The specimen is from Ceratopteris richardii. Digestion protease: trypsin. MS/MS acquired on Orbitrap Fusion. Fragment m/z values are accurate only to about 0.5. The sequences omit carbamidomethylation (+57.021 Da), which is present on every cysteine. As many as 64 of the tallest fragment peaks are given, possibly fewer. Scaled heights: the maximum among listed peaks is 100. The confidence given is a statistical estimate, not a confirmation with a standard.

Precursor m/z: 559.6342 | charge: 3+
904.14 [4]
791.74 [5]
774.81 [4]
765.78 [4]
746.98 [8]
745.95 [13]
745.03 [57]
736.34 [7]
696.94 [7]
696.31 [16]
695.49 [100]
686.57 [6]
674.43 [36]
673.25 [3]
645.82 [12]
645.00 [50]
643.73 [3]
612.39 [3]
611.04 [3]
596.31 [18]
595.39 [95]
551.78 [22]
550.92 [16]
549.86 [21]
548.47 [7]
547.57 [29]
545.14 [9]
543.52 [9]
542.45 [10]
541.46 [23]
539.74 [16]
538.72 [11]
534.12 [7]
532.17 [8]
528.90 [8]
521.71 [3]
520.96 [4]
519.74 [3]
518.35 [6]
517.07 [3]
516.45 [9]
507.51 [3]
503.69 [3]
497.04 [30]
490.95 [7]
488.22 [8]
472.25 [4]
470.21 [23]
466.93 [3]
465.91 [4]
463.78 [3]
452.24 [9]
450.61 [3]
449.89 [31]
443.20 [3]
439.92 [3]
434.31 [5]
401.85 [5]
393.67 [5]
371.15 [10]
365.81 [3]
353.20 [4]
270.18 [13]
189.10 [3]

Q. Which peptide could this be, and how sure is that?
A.
* STVTVSATKPM[+15.9949]DKPAK [0.99]

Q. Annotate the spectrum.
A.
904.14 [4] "unassigned"
791.74 [5] "unassigned"
774.81 [4] "unassigned"
765.78 [4] "unassigned"
746.98 [8] "unassigned"
745.95 [13] "unassigned"
745.03 [57] "y14^2+"
736.34 [7] "unassigned"
696.94 [7] "unassigned"
696.31 [16] "unassigned"
695.49 [100] "y13^2+"
686.57 [6] "unassigned"
674.43 [36] "unassigned"
673.25 [3] "unassigned"
645.82 [12] "unassigned"
645.00 [50] "y12^2+"
643.73 [3] "unassigned"
612.39 [3] "unassigned"
611.04 [3] "unassigned"
596.31 [18] "unassigned"
595.39 [95] "y11^2+"
551.78 [22] "unassigned"
550.92 [16] "unassigned"
549.86 [21] "unassigned"
548.47 [7] "unassigned"
547.57 [29] "unassigned"
545.14 [9] "unassigned"
543.52 [9] "unassigned"
542.45 [10] "unassigned"
541.46 [23] "unassigned"
539.74 [16] "unassigned"
538.72 [11] "unassigned"
534.12 [7] "unassigned"
532.17 [8] "unassigned"
528.90 [8] "unassigned"
521.71 [3] "unassigned"
520.96 [4] "unassigned"
519.74 [3] "unassigned"
518.35 [6] "unassigned"
517.07 [3] "unassigned"
516.45 [9] "y9^2+"
507.51 [3] "unassigned"
503.69 [3] "unassigned"
497.04 [30] "y14^3+"
490.95 [7] "unassigned"
488.22 [8] "b5"
472.25 [4] "unassigned"
470.21 [23] "b5-18"
466.93 [3] "unassigned"
465.91 [4] "y8^2+"
463.78 [3] "unassigned"
452.24 [9] "unassigned"
450.61 [3] "unassigned"
449.89 [31] "unassigned"
443.20 [3] "y4"
439.92 [3] "unassigned"
434.31 [5] "unassigned"
401.85 [5] "unassigned"
393.67 [5] "unassigned"
371.15 [10] "b4-18"
365.81 [3] "unassigned"
353.20 [4] "unassigned"
270.18 [13] "b3-18"
189.10 [3] "b2"